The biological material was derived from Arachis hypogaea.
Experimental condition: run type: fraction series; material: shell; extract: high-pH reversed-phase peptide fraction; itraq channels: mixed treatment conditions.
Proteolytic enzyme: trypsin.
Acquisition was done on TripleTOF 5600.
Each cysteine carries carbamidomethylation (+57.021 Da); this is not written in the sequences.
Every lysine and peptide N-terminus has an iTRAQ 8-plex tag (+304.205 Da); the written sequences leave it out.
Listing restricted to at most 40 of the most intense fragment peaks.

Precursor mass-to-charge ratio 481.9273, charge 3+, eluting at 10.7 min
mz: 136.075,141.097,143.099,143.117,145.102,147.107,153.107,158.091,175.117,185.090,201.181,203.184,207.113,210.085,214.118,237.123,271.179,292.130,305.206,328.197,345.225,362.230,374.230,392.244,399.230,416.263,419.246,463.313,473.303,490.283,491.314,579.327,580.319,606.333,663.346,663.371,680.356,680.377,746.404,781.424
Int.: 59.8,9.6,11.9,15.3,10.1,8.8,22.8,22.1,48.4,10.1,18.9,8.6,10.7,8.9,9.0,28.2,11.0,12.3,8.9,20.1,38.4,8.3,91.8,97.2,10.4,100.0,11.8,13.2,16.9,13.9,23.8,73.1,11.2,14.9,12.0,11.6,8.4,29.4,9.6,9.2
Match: SVN[+0.9840]GTTYAGLR (99%)
Modified residues: deamidation on N3 | Molecular formula: C55[13C]7H102N17[15N]O21 | Calculated monoisotopic mass: 1442.7672 Da | Precursor mass error: -4.9 ppm | Explained intensity: 66% | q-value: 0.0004 | Measured neutral mass: 1442.760 Da
Annotation: y4 416.263 | b1 392.244 | y5 579.327 | imm Y 136.075 | y1 175.117 | y3 345.225 | y6 680.377 | b2 491.314 | y1-NH3 158.091 | y3-NH3 328.197 | b2-H2O 473.303 | b3 606.333 | a2 463.313 | int. YAG 292.130 | y6-NH3 663.346 | b4 663.371 | y2-NH3 271.179 | y4-NH3 399.230 | b5-H2O 746.404 | y7 781.424